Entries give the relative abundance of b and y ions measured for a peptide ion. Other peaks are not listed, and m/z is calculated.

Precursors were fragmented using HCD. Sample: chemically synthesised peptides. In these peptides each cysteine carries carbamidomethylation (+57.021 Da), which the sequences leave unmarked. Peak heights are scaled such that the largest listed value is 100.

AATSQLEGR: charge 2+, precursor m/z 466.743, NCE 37
143.081 -- 57 [b2+],
175.119 -- 33 [y1+],
232.140 -- 65 [y2+],
244.129 -- 11 [b3+],
361.183 -- 51 [y3+],
474.267 -- 99 [y4+],
602.326 -- 59 [y5+],
689.358 -- 100 [y6+],
790.405 -- 66 [y7+],
861.442 -- 8 [y8+]

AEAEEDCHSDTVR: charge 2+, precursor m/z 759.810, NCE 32
175.119 -- 26 [y1+],
201.087 -- 100 [b2+],
272.124 -- 38 [b3+],
274.187 -- 6 [y2+],
357.680 -- 4 [y6++],
375.235 -- 41 [y3+],
401.167 -- 14 [b4+],
437.695 -- 16 [y7++],
490.262 -- 18 [y4+],
495.209 -- 16 [y8++],
530.209 -- 3 [b5+],
559.730 -- 28 [y9++],
577.294 -- 55 [y5+],
624.251 -- 28 [y10++],
645.236 -- 6 [b6+],
659.770 -- 96 [y11++],
714.353 -- 49 [y6+],
724.291 -- 20 [y12++],
805.267 -- 2 [b7+],
874.384 -- 47 [y7+],
942.326 -- 7 [b8+],
989.411 -- 60 [y8+],
1029.358 -- 4 [b9+],
1118.453 -- 54 [y9+],
1144.385 -- 10 [b10+],
1245.432 -- 2 [b11+],
1247.496 -- 28 [y10+],
1318.533 -- 31 [y11+],
1344.501 -- 2 [b12+]

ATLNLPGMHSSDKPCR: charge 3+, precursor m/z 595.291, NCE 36
173.092 -- 16 [b2+],
175.119 -- 12 [y1+],
400.219 -- 3 [b4+],
425.198 -- 3 [y7++],
432.202 -- 17 [y3+],
493.727 -- 17 [y8++],
559.247 -- 9 [y9++],
560.297 -- 42 [y4+],
587.758 -- 13 [y10++],
636.285 -- 100 [y11++],
692.827 -- 10 [y12++],
749.848 -- 3 [y13++],
762.356 -- 12 [y6+],
806.390 -- 8 [y14++],
849.388 -- 30 [y7+],
986.447 -- 14 [y8+],
1174.509 -- 4 [y10+],
1271.562 -- 15 [y11+]

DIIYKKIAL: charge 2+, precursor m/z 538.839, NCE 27
132.102 -- 12 [y1+],
203.139 -- 27 [y2+],
229.118 -- 80 [b2+],
316.223 -- 2 [y3+],
342.202 -- 24 [b3+],
368.242 -- 9 [y6++],
424.784 -- 94 [y7++],
437.773 -- 2 [b7++],
444.318 -- 18 [y4+],
473.292 -- 12 [b8++],
481.326 -- 23 [y8++],
505.266 -- 5 [b4+],
572.413 -- 33 [y5+],
735.476 -- 100 [y6+],
761.456 -- 12 [b6+],
848.560 -- 59 [y7+],
874.540 -- 20 [b7+],
945.577 -- 6 [b8+]

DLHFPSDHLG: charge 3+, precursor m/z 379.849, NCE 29
189.123 -- 22 [y2+],
229.118 -- 9 [b2+],
313.151 -- 15 [y6++],
326.182 -- 17 [y3+],
366.177 -- 100 [b3+],
441.209 -- 24 [y4+],
455.214 -- 11 [y8++],
511.756 -- 5 [y9++],
513.246 -- 36 [b4+],
528.241 -- 45 [y5+],
625.294 -- 32 [y6+],
697.330 -- 3 [b6+],
772.362 -- 9 [y7+],
812.357 -- 3 [b7+]

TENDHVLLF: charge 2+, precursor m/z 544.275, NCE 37
166.086 -- 84 [y1+],
231.098 -- 17 [b2+],
279.170 -- 22 [y2+],
299.117 -- 7 [b5++],
345.140 -- 1 [b3+],
348.651 -- 11 [b6++],
460.167 -- 7 [b4+],
597.226 -- 83 [b5+],
696.295 -- 100 [b6+],
809.379 -- 59 [b7+],
922.463 -- 7 [b8+]

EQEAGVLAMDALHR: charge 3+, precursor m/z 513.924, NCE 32
156.593 -- 1 [y2++],
175.119 -- 18 [y1+],
213.135 -- 1 [y3++],
248.653 -- 3 [y4++],
258.108 -- 22 [b2+],
306.167 -- 5 [y5++],
312.178 -- 22 [y2+],
371.687 -- 22 [y6++],
387.151 -- 2 [b3+],
407.205 -- 30 [y7++],
425.262 -- 17 [y3+],
463.747 -- 52 [y8++],
496.299 -- 42 [y4+],
513.282 -- 11 [y9++],
515.210 -- 3 [b5+],
541.792 -- 28 [y10++],
577.311 -- 19 [y11++],
611.326 -- 71 [y5+],
614.278 -- 9 [b6+],
641.832 -- 8 [y12++],
727.362 -- 4 [b7+],
742.366 -- 81 [y6+],
798.399 -- 3 [b8+],
813.404 -- 100 [y7+],
926.488 -- 54 [y8+],
1025.556 -- 2 [y9+],
1082.578 -- 5 [y10+],
1153.615 -- 1 [y11+]

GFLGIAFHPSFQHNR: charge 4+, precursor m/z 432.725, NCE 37
175.119 -- 8 [y1+],
205.097 -- 13 [b2+],
213.614 -- 1 [y3++],
289.162 -- 6 [y2+],
318.181 -- 1 [b3+],
341.502 -- 1 [y8+++],
351.178 -- 1 [y5++],
394.694 -- 3 [y6++],
414.204 -- 1 [y10+++],
426.221 -- 10 [y3+],
443.220 -- 15 [y7++],
511.749 -- 8 [y8++],
554.279 -- 6 [y4+],
585.284 -- 1 [y9++],
620.802 -- 3 [y10++],
701.348 -- 9 [y5+],
705.855 -- 2 [y12++],
788.380 -- 16 [y6+],
885.433 -- 100 [y7+],
1022.492 -- 7 [y8+],
1169.560 -- 1 [y9+],
1240.597 -- 1 [y10+]

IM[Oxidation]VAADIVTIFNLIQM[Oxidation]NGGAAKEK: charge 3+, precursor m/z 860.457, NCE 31
147.113 -- 4 [y1+],
261.127 -- 100 [b2+],
276.155 -- 7 [y2+],
360.195 -- 45 [b3+],
404.250 -- 9 [y3+],
431.232 -- 15 [b4+],
475.287 -- 7 [y4+],
502.269 -- 4 [b5+],
603.346 -- 5 [y6+],
617.296 -- 9 [b6+],
660.367 -- 34 [y7+],
730.380 -- 7 [b7+],
768.896 -- 2 [y14++],
774.410 -- 2 [y8+],
825.438 -- 2 [y15++],
829.449 -- 4 [b8+],
875.961 -- 2 [y16++],
921.446 -- 4 [y9+],
925.496 -- 4 [y17++],
930.496 -- 4 [b9+],
1043.581 -- 5 [b10+],
1049.504 -- 5 [y10+],
1075.070 -- 3 [y20++],
1152.608 -- 3 [b22++],
1160.122 -- 5 [y22++],
1162.589 -- 4 [y11+],
1304.692 -- 2 [b12+],
1389.715 -- 3 [y13+],
1536.784 -- 5 [y14+],
1649.868 -- 2 [y15+]

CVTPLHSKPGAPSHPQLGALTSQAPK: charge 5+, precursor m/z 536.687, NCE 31
147.113 -- 16 [y1+],
244.166 -- 82 [y2+],
260.106 -- 49 [b2+],
265.650 -- 9 [y5++],
315.203 -- 38 [y3+],
316.174 -- 17 [y6++],
361.154 -- 32 [b3+],
372.716 -- 4 [y7++],
443.261 -- 21 [y4+],
462.242 -- 7 [b8++],
490.582 -- 7 [b14+++],
530.293 -- 100 [y5+],
539.279 -- 2 [b10++],
565.619 -- 17 [b16+++],
571.291 -- 3 [b5+],
574.798 -- 2 [b11++],
586.316 -- 4 [y18+++],
603.314 -- 13 [b17+++],
622.321 -- 72 [b18+++],
623.324 -- 15 [b12++],
631.341 -- 95 [y6+],
646.000 -- 78 [b19+++],
666.840 -- 3 [b13++],
674.373 -- 4 [y13++],
683.695 -- 5 [b20+++],
703.711 -- 3 [y21+++],
708.350 -- 4 [b6+],
717.377 -- 4 [b21+++],
735.370 -- 20 [b14++],
744.425 -- 8 [y7+],
830.444 -- 3 [y17++],
872.484 -- 4 [y9+],
923.477 -- 3 [b8+],
932.978 -- 4 [b18++],
968.497 -- 15 [b19++],
985.568 -- 4 [y10+],
1210.656 -- 2 [y24++]

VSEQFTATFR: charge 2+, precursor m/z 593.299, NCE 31
175.119 -- 10 [y1+],
187.108 -- 18 [b2+],
316.150 -- 4 [b3+],
322.187 -- 10 [y2+],
371.698 -- 3 [y6++],
423.235 -- 23 [y3+],
435.727 -- 3 [y7++],
444.209 -- 6 [b4+],
494.272 -- 35 [y4+],
500.248 -- 1 [y8++],
591.277 -- 2 [b5+],
595.320 -- 75 [y5+],
742.388 -- 100 [y6+],
763.362 -- 1 [b7+],
870.447 -- 57 [y7+],
999.489 -- 36 [y8+],
1086.521 -- 46 [y9+]